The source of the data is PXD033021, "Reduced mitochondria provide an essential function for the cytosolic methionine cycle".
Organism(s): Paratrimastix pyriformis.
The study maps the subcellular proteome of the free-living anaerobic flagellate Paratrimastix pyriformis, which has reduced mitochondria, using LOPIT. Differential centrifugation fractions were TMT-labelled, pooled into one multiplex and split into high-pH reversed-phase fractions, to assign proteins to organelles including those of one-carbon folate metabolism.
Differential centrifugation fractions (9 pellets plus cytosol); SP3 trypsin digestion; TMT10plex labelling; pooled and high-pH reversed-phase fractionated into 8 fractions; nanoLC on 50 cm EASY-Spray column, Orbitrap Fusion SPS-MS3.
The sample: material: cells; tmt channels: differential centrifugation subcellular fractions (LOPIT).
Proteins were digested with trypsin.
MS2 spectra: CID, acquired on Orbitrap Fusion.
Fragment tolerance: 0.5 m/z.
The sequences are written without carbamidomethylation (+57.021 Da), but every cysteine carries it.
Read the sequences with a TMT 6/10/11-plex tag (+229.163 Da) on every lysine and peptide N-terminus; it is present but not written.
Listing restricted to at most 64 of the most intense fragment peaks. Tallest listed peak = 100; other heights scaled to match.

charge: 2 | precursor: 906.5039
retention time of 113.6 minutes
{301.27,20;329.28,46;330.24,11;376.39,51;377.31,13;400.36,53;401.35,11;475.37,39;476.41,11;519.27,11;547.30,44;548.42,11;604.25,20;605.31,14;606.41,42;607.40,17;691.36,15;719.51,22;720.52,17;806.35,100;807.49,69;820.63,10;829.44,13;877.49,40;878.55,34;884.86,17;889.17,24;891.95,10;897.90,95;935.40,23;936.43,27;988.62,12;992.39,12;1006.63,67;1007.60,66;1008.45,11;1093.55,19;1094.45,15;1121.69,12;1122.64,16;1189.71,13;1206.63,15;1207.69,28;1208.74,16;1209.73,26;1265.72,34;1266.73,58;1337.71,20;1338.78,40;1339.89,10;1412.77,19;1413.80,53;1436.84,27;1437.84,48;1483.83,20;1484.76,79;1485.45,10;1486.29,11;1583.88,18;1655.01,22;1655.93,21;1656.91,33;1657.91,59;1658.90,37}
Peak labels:
301.27  a1
329.28  b1
376.39  y1
377.31  y1 iso1
400.36  b2
401.35  b2 iso1
475.37  y2
476.41  y2 iso1
519.27  a3
547.30  b3
548.42  b3 iso1
604.25  b4
606.41  y3
607.40  y3 iso1
691.36  b5
719.51  y4
806.35  b6
820.63  y5
877.49  y6
897.90  prec-18^2
935.40  b7
988.62  y7-18
992.39  b8
1006.63  y7
1093.55  b9
1094.45  b9 iso1
1121.69  y8
1206.63  b10
1265.72  y10
1337.71  b11
1412.77  y11
1436.84  b12
1483.83  y12
Sequence: VAFGSDEGTLMVK 99%
Elemental formula: C75[13C]8H136N16[15N]2O24S; Mass error: +1.5 ppm; Bond coverage: 12 of 12; Taxon: Paratrimastix pyriformis; Precursor neutral mass: 1810.993 Da; Order not shown by the fragments: none